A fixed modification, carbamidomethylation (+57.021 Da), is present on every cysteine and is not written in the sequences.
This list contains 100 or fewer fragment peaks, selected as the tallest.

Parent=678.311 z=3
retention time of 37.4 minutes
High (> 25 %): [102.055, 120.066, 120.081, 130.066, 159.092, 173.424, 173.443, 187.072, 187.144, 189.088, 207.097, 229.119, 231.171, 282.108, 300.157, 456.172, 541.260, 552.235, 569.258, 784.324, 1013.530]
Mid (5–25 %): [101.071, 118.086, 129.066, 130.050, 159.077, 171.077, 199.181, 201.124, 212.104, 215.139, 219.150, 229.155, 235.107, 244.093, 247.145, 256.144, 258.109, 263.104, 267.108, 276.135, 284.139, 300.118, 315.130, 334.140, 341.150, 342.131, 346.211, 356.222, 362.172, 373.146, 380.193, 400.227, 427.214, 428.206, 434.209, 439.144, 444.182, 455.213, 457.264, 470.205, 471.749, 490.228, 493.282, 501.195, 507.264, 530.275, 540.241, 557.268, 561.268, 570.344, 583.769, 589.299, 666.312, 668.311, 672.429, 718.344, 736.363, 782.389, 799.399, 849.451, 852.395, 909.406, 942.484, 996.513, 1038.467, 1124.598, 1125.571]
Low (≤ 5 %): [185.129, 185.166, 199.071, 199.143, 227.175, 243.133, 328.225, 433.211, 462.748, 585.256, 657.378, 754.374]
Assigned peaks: 120.081 is Imm-F, 569.258 is b5, 456.172 is b4, 189.088 is y2-H2O, 120.066 is y1, 102.055 is y1-H2O, 207.097 is y2, 541.260 is a5, 159.092 is Imm-W, 552.235 is b5-NH3, 342.131 is int. PED, 315.130 is int. GEAG, 470.205 is int. PWGE, 362.172 is int. DFV, 244.093 is int. GAD, 212.104 is b2, 666.312 is b6, 909.406 is b8, 455.213 is int. PEDI, 852.395 is b7, 334.140 is int. ADF, 439.144 is b4-NH3, 258.109 is int. GEA, 1038.467 is b9, 346.211 is int. FVV, 341.150 is b3, 433.211 is int. ADFV
Peptide call: NPEDIPWGEAGADFVVEST (confident)
Modified residues: none
Formula: C90H129N21O33
Theoretical neutral mass: 2031.9062 Da
Matched intensity: 44%
Backbone bonds with an ion: 10 of 18
Neutral mass: 2031.911 Da
Termini: one end was not made by the enzyme
Residues whose order the peaks leave open: N1-P2, A10-E17

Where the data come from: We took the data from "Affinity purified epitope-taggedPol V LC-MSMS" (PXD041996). Species: Arabidopsis thaliana. Conditions of this sample: strain: T87 cell line; material: cultured cells; genotype: stably expressing 3xFLAG-10xHis-NRPE1 and GFP; extract: anti-FLAG affinity purified Pol V complex; medium: JPL3 medium. Peptides were generated by digestion with trypsin. Precursors were fragmented using HCD; instrument: Q Exactive.